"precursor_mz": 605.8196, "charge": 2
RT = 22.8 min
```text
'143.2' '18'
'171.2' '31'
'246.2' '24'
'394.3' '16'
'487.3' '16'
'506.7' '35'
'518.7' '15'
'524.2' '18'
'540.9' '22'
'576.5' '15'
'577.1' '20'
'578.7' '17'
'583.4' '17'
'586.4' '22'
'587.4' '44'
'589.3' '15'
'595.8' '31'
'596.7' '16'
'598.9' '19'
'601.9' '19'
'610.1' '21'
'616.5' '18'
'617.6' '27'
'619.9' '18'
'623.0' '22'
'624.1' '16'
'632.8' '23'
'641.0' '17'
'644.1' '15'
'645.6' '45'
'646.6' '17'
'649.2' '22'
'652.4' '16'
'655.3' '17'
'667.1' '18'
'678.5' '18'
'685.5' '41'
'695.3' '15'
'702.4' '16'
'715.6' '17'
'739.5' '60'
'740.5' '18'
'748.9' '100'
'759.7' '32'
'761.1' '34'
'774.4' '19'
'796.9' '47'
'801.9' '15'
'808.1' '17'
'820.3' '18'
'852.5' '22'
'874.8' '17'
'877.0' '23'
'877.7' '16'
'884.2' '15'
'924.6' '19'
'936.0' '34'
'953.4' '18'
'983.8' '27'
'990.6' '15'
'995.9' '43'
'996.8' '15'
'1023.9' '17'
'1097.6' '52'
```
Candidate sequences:
1. IGSTISQYDVK (firm)
Modified residues: none
Elemental formula: C53H87N13O19
Monoisotopic mass: 1209.6241 Da
Precursor mass error: +0.4 ppm
Explained intensity: 18%
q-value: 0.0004
From protein: Outer membrane protein assembly factor BamA (bamA, P57331)
Order not fixed by the main ion series: Y8-D9, V10-K11
Marked peaks: 143.2 a2 | 171.2 b2 | 246.2 y2 | 524.2 y4 | 652.4 y5 | 739.5 y6 | 740.5 y6 iso1 | 852.5 y7 | 953.4 y8 | 1097.6 y10

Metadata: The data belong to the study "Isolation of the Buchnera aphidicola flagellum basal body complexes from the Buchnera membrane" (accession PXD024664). Sample: Buchnera aphidicola str. APS (Acyrthosiphon pisum). The sample: strain: APS (symbiont of Acyrthosiphon pisum); material: Buchnera cells isolated from pea aphids; host: Acyrthosiphon pisum line LSR1, 4th instar. The sample was digested using trypsin. Spectra were acquired on Orbitrap Fusion. Fragment m/z values are accurate only to about 0.5.